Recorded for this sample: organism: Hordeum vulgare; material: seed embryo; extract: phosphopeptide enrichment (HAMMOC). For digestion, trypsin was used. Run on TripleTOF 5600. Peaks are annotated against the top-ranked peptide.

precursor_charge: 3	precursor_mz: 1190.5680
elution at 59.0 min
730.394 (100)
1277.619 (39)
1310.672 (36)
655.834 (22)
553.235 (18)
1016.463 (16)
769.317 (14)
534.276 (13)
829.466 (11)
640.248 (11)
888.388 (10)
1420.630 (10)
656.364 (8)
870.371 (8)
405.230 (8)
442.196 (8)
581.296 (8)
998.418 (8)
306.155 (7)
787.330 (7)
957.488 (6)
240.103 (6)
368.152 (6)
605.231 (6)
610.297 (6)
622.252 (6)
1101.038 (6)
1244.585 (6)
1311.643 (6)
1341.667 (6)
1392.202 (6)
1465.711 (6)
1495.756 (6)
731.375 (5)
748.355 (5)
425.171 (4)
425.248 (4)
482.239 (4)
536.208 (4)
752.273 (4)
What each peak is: 306.155 is y2 +MR, 405.230 is y3 +V, 534.276 is y4 +E, 730.394 is y6 +PV, 829.466 is y7 +V, 1310.672 is y11, 1495.756 is y13 +GQ, 1101.038 is y19^2, 1277.619 is y22^2 +PQQ, 1341.667 is y23^2 +Q, 1392.202 is y24^2 +T, 1465.711 is y25^2 +F, 368.152 is b3 +(pyro)-QQQ, 425.171 is b4 +G, 553.235 is b5 +Q, 787.330 is b7 +SF, 888.388 is b8 +T, 1016.463 is b9 +Q, 536.208 is b5-17, 622.252 is b6-18, 769.317 is b7-18, 870.371 is b8-18, 998.418 is b9-18, 610.297 is PQQQQ internal
Hits:
1) (pyro)-QQQGQSFTQPQQQQSQSFGQPQQQVPVEVMR (very strong, 99%)
Mods: cyclisation to pyroglutamate on the N-terminus; Elemental formula: C151H233N47O52S; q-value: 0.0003